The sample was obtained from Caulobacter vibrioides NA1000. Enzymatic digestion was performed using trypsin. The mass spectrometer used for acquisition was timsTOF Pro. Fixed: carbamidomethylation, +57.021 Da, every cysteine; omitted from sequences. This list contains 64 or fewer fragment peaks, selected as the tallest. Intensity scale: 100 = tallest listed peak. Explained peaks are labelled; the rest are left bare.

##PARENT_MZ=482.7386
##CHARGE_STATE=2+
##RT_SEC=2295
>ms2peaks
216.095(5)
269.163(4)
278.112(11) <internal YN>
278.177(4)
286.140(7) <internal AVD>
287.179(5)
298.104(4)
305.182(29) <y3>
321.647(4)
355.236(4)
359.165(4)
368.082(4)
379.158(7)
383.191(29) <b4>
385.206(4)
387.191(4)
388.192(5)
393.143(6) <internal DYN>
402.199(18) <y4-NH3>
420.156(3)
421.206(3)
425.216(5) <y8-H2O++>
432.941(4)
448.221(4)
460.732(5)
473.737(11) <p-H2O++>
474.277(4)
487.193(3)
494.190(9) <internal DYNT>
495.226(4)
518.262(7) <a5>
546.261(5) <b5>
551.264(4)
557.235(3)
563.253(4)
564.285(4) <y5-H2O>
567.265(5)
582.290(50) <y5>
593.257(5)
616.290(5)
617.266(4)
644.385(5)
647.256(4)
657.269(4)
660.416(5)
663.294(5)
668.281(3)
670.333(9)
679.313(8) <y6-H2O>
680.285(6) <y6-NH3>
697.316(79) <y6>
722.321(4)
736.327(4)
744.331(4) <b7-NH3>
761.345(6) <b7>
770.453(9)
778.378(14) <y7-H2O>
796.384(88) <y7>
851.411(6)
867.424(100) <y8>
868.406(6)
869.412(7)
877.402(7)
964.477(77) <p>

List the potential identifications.
PAVDYNTGK [0.99]